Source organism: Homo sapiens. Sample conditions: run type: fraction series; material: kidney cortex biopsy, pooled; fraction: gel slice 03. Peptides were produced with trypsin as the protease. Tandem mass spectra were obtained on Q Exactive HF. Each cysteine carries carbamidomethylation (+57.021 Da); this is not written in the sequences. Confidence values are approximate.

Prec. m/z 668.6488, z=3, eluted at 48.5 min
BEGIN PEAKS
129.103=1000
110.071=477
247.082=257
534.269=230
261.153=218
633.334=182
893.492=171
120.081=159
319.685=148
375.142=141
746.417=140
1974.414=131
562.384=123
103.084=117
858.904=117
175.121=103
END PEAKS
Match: (pyro)-QHQNTM(ox)EDKFIVCLNK
Confidence in the match: 0.90
Close rivals: none close
Molecular formula: C85H134N24O28S2
Monoisotopic mass: 2002.9241 Da
Bonds covered: 5 of 15
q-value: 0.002
Taxon: Homo sapiens
Precursor neutral mass: 2002.925 Da
Residues the ladder does not order: Q1-K9, C13-L14, N15-K16
Fragment annotation: 261.153 y(2)+ +NK, 534.269 y(4)+ +CL, 633.334 y(5)+ +V, 746.417 y(6)+ +I, 893.492 y(7)+ +F, 129.103 y(1)-H2O+, 110.071 imm H, 120.081 imm F